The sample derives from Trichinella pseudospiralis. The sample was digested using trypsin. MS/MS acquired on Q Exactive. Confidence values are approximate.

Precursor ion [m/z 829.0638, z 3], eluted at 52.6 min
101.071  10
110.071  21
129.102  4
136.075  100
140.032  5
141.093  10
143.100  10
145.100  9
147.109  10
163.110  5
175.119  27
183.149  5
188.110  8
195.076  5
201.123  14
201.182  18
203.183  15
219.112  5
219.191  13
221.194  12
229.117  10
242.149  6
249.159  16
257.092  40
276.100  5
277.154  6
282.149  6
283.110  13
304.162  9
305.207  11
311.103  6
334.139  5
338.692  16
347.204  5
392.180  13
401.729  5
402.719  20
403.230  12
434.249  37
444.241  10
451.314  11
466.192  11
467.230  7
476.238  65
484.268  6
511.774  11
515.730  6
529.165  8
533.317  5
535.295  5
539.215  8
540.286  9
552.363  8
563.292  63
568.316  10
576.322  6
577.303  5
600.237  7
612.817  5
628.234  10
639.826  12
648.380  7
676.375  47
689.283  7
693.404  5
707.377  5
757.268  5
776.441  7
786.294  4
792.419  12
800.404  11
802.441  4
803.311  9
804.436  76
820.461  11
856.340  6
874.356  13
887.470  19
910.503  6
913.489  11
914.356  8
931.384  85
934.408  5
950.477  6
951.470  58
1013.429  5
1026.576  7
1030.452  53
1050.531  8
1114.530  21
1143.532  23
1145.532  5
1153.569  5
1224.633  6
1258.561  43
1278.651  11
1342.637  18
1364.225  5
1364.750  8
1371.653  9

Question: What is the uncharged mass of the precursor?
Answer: From (m/z − 1.00728) × 3 we get 2484.170 Da.

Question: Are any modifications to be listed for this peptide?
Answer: Yes. Modification entry: an iTRAQ 8-plex tag on the N-terminus, oxidation on M5 and methylthio (MMTS) blocking on C14.

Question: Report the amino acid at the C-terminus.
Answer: R = arginine.

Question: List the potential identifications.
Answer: [iTRAQ8plex]-EELQM[Oxidation]YIDIVGANC[Methylthio]HVER
Certainty: 99%

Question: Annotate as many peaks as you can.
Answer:
* 101.071 = imm. Q
* 110.071 = imm. H
* 136.075 = imm. Y
* 175.119 = y1
* 201.123 = int. ID-CO
* 229.117 = int. ID
* 242.149 = int. LQ
* 249.159 = int. YI-CO
* 276.100 = int. QM[Oxidation]
* 277.154 = int. YI
* 283.110 = int. M[Oxidation]Y-CO
* 304.162 = y2
* 311.103 = int. M[Oxidation]Y
* 392.180 = int. YID
* 403.230 = y3
* 434.249 = b1
* 466.192 = y8(2+)
* 515.730 = y9(2+)
* 535.295 = a2
* 539.215 = int. M[Oxidation]YID
* 540.286 = y4
* 563.292 = b2
* 648.380 = a3
* 676.375 = b3
* 689.283 = y5
* 776.441 = a4
* 786.294 = y6-NH3
* 803.311 = y6
* 804.436 = b4
* 856.340 = y7-H2O
* 874.356 = y7
* 887.470 = b5-CH4SO
* 914.356 = y8-NH3
* 931.384 = y8
* 951.470 = b5
* 1013.429 = y9-NH3
* 1030.452 = y9
* 1050.531 = b6-CH4SO
* 1114.530 = b6
* 1143.532 = y10
* 1258.561 = y11
* 1278.651 = b8-CH4SO
* 1342.637 = b8
* 1371.653 = y12

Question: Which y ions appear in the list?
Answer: y1, y2, y3, y4, y5, y6, y7, y8, y9, y10, y11 and y12.

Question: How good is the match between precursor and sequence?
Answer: The mass error is -2.3 ppm, as the calculated m/z is 829.0657.